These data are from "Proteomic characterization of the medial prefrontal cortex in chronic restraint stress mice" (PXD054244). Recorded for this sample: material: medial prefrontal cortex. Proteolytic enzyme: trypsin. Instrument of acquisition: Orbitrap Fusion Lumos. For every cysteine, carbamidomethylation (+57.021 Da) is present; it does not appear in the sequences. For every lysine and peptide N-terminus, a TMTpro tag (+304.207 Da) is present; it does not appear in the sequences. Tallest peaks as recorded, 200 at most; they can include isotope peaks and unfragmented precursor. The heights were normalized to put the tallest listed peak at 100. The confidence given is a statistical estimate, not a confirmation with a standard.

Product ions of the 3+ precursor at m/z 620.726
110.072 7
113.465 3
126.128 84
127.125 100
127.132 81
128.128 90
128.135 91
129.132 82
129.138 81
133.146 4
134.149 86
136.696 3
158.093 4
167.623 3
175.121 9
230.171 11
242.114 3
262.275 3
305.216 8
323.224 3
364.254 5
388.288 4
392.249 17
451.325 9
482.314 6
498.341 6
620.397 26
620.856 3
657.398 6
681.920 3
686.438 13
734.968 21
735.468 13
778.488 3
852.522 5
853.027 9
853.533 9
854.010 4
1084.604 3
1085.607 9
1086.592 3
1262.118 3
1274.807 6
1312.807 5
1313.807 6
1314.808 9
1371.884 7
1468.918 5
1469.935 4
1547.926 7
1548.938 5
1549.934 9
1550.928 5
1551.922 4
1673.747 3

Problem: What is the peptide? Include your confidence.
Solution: SPPAATTKPLLR (prob. 0.99)

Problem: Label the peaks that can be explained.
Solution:
126.128 → tag reporter
127.125 → tag reporter
127.132 → tag reporter
128.128 → tag reporter
128.135 → tag reporter
129.132 → tag reporter
129.138 → tag reporter
133.146 → tag reporter
134.149 → tag reporter
158.093 → y1-NH3
175.121 → y1
305.216 → whole tag
364.254 → a1
392.249 → b1
498.341 → y4
657.398 → b4
681.920 → b8²⁺
686.438 → y10²⁺
734.968 → y11²⁺
735.468 → y11²⁺ isotope
778.488 → b10-NH3²⁺
1274.807 → y9
1371.884 → y10
1468.918 → y11

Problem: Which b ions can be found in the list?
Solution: b1, b4 and b8.

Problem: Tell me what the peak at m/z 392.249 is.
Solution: Identity of m/z 392.249: b1 - the first residue (S), charge 1+.